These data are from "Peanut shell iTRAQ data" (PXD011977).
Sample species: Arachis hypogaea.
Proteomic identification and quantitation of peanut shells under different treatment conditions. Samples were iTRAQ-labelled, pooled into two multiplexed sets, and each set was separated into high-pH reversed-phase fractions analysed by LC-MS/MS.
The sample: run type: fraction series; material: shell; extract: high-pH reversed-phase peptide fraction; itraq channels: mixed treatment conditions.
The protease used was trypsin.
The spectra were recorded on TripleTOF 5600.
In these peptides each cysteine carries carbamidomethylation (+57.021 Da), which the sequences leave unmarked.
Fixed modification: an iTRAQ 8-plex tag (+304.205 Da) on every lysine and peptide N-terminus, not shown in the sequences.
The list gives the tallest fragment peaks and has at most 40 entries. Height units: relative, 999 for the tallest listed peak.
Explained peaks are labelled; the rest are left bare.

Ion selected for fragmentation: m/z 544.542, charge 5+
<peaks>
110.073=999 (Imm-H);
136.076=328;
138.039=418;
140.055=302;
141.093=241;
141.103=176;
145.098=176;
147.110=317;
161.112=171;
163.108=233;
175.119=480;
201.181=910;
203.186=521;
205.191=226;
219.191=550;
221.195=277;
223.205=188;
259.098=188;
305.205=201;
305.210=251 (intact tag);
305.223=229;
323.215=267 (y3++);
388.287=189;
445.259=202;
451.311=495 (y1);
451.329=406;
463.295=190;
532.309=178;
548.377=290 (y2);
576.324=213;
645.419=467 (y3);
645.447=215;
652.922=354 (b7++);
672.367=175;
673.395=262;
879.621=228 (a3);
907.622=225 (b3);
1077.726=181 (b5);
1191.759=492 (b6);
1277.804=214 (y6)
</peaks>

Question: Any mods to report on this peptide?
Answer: No, there is none to report.

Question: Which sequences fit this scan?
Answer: {"KGIVANLHAEKPPK": "99%"}

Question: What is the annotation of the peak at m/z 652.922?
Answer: The ion at m/z 652.922 is b7++, corresponding to the first 7 residues (KGIVANL), charge 2+.

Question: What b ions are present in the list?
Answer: b3, b5, b6 and b7.

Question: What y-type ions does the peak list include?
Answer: y1, y2, y3 and y6.